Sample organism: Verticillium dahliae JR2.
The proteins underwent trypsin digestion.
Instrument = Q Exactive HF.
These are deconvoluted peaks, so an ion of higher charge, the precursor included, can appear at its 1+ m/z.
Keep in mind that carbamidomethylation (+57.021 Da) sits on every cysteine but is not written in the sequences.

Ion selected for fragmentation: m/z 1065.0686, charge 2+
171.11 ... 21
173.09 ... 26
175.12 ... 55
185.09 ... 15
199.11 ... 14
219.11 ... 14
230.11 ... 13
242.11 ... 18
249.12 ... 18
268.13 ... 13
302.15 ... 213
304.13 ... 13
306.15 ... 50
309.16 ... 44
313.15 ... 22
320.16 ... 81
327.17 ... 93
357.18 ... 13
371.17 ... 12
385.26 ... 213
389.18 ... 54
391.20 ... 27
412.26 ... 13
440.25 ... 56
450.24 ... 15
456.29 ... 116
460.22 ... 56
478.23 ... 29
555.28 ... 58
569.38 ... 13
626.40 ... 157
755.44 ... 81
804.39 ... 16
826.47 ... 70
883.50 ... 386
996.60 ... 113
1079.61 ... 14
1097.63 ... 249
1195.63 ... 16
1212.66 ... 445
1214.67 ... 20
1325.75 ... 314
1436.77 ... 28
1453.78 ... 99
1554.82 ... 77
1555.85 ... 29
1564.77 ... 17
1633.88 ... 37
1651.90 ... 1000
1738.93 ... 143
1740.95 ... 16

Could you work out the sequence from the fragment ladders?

Precursor m/z 1065.0686, charge 2+, neutral mass 2128.123 Da.

y ions, from the C-terminus, starting at water plus a proton (19.018):
y1 175.12: +156.10 = R
y3 385.26: +210.14 = a mass that would fit L/I + P
y4 456.29: +71.03 = A
y5 569.38: +113.09 = L/I
y6 626.40: +57.02 = G
y7 755.44: +129.04 = E
y8 826.47: +71.03 = A
y9 883.50: +57.03 = G
y10 996.60: +113.10 = L/I
y11 1097.63: +101.03 = T
y12 1212.66: +115.03 = D
y13 1325.75: +113.09 = L/I
y? 1651.90: +326.15 = an unread stretch
y? 1738.93: +87.03 = S
Between the last y ion and the whole peptide (MH+): 390.20 = an unread stretch

The b-ion series, read from the N-terminus, with a start of 1.007 (one proton):
b2 173.09: +172.08 = a mass that would fit A + T
b3 320.16: +147.07 = F
b4 391.20: +71.04 = A
b5 478.23: +87.03 = S
b? 804.39: +326.16 = an unread stretch

These singly charged ions give only part of the sequence: <172.08>FAS<326.16>LDTLGAEGLA<210.14>R. Each L may be isoleucine.

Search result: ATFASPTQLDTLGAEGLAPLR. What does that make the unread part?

AT weighs 172.085, for the gap of 172.08.
PTQ weighs 326.159, for the gap of 326.16.
PL weighs 210.137, for the gap of 210.14.
Total: 2128.116 Da calculated, 2128.123 Da from the precursor.

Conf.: high
Marked peaks: 1651.90 [y16+] | 1212.66 [y12+] | 883.50 [y9+] | 1325.75 [y13+] | 1097.63 [y11+] | 302.15 [b3-H2O+] | 385.26 [y3+] | 626.40 [y6+] | 1738.93 [y17+] | 456.29 [y4+] | 996.60 [y10+] | 1453.78 [y14+] | 327.17 [int. PTQ] | 755.44 [y7+] | 320.16 [b3+] | 826.47 [y8+] | 555.28 [int. PTQLD] | 440.25 [int. PTQL] | 460.22 [b5-H2O+] | 175.12 [y1+] | 306.15 [int. FAS] | 309.16 [int. PTQ-H2O] | 1633.88 [y16-H2O+] | 478.23 [b5+] | 1436.77 [y14-NH3+] | 391.20 [b4+] | 173.09 [b2+] | 171.11 [int. LG] | 249.12 [int. TF] | 804.39 [b8+] | 1195.63 [y12-NH3+] | 450.24 [a5+] | 185.09 [int. SP] | 1079.61 [y11-H2O+] | 199.11 [int. PT] | 219.11 [int. FA] | 569.38 [y5+] | 230.11 [int. TQ] | 357.18 [int. QLD]